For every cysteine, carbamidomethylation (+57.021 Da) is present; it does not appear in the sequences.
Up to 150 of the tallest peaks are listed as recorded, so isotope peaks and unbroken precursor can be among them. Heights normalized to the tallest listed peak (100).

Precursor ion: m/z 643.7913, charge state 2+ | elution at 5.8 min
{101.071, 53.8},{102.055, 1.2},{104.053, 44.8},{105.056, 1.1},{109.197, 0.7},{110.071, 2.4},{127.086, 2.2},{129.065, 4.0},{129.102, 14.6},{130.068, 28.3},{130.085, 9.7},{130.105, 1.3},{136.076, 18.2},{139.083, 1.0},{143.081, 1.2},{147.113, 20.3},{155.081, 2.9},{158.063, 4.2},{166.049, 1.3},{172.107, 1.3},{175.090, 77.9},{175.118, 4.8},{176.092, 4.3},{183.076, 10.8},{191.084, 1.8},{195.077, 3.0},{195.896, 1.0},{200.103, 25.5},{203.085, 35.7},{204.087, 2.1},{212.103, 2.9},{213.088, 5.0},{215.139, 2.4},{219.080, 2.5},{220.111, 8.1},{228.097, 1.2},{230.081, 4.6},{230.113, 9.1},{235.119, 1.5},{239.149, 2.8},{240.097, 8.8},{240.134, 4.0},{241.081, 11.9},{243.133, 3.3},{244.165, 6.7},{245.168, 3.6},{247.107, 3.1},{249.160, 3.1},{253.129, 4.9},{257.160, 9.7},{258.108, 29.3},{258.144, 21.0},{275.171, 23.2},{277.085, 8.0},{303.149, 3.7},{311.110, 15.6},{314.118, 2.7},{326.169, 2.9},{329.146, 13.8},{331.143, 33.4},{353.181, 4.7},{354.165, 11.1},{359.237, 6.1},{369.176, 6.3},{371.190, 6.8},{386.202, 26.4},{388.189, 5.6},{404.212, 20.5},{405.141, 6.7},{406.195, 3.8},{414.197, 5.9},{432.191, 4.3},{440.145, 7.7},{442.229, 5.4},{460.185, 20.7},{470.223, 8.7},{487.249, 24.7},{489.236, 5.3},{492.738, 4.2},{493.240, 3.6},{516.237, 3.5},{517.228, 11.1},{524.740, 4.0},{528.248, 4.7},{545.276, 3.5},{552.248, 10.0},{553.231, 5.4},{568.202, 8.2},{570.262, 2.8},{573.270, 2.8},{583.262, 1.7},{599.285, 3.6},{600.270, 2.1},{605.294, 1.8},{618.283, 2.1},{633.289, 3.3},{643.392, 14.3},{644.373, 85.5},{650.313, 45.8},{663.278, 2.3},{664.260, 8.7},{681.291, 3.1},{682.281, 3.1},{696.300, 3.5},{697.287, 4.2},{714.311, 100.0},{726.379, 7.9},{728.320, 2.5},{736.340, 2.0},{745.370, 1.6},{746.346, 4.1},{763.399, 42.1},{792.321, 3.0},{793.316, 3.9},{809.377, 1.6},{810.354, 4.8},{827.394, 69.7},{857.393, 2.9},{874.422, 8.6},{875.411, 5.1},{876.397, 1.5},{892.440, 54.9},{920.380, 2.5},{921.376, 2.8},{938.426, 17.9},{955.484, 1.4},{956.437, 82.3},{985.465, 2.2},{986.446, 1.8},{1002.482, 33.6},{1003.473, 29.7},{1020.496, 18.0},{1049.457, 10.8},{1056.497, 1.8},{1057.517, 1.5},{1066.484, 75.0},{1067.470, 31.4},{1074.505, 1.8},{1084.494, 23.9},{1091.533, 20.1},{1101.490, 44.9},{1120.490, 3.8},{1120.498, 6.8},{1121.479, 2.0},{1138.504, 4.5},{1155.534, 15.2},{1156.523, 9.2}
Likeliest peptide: MAQELYM(ox)EQK
Probability correct: 99%
PTMs: oxidation on M7; Elemental formula: C54H87N13O19S2; Theoretical neutral mass: 1285.5683 Da; Error: -0.2 ppm; Intensity explained: 69%; Bonds covered: 8 of 9; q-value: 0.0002; Residues the ladder does not order: Y6-M7
Fragment assignments: 101.07 Imm-Q, 102.06 Imm-E, 104.05 Imm-M, 105.06 Imm-M M+1, 129.10 y1-H2O, 130.09 y1-NH3, 130.11 y1-H2O M+1, 136.08 Imm-Y, 147.11 y1, 172.11 internal-AQ-CO, 175.09 a2, 176.09 a2 M+1, 200.10 internal-AQ, 203.09 b2, 204.09 b2 M+1, 215.14 internal-EL-CO, 230.11 internal-QE-CO, 240.10 internal-QE-H2O, 243.13 internal-EL, 257.16 y2-H2O, 258.11 internal-QE, 258.14 y2-NH3, 275.17 y2, 277.09 internal-M(ox)E, 303.15 a3, 314.12 b3-NH3, 329.15 internal-AQE, 331.14 b3, 353.18 internal-QEL-H2O, 371.19 internal-QEL, 386.20 y3-H2O, 388.19 internal-ELY-H2O, 404.21 y3, 405.14 internal-M(ox)EQ, 406.20 internal-ELY, 414.20 y6²⁺, 432.19 a4, 440.15 internal-YM(ox)E, 442.23 internal-AQEL, 460.19 b4, 487.25 y4-CH4SO, 545.28 a5, 553.23 internal-ELYM(ox), 568.20 internal-YM(ox)EQ, 573.27 b5, 650.31 y5-CH4SO, 696.30 y5-H2O, 697.29 y5-NH3, 714.31 y5, 763.40 y6-CH4SO, 809.38 y6-H2O, 827.39 y6, 892.44 y7-CH4SO, 938.43 y7-H2O, 956.44 y7, 1020.50 y8-CH4SO, 1066.48 y8-H2O, 1067.47 y8-NH3, 1084.49 y8, 1091.53 y9-CH4SO, 1138.50 y9-NH3, 1155.53 y9

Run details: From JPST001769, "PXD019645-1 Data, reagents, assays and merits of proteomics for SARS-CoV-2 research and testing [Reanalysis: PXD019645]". Digested with trypsin. Instrument used: Orbitrap Fusion Lumos.